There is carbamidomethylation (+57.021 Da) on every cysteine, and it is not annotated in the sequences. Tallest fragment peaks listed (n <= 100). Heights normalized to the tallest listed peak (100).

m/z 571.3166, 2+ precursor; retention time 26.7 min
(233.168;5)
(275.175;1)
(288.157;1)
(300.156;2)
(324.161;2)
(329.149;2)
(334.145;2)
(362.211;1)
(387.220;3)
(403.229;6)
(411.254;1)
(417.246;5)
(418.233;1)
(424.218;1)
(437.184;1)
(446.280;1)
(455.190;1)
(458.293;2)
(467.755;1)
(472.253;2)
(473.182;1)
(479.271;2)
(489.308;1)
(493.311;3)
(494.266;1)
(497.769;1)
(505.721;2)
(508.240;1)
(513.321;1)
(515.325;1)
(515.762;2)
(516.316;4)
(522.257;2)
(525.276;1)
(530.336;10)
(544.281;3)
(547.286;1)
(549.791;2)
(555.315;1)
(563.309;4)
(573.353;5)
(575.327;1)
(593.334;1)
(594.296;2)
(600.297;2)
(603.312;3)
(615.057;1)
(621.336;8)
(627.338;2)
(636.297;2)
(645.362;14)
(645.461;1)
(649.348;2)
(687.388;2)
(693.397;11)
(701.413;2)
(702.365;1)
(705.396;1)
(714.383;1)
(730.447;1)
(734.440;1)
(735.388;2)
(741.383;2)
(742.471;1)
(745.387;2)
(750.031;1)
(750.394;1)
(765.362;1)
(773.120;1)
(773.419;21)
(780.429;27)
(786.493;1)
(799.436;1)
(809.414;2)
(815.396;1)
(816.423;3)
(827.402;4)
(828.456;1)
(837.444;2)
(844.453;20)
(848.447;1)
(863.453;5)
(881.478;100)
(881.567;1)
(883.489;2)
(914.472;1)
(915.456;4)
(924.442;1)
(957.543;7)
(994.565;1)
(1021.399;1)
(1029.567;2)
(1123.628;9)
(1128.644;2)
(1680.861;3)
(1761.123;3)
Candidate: FITSYIGVNK
Probability: 99%
Modified residues: none
Error: +0.6 ppm
Matched intensity: 42%
Precursor neutral mass: 1140.619 Da
Peak assignments: 233.168 [a_2], 362.211 [b_3], 417.246 [y_4], 530.336 [y_5], 594.296 [b_5-H2O], 693.397 [y_6], 780.429 [y_7], 863.453 [b_8-H2O], 881.478 [b_8], 994.565 [y_9]
Another precursor seems to contribute: GELAQEILDR [z=2] - 300.156 [b_3], 403.229 [y_3], 516.316 [y_4], 645.362 [y_5], 741.383 [b_7], 773.419 [y_6], 844.453 [y_7], 957.543 [y_8]

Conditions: The biological material was derived from Phytophthora nicotianae. Sample conditions: material: zoospore flagella membrane fraction; time: zoospore stage; medium: V8 liquid medium, then 2% water agar for 7 days, zoospores released in water; extract: membrane-enriched (Mem-PER), SDS-PAGE gel band in-gel tryptic digest. The protease here was trypsin. The instrument was timsTOF Pro.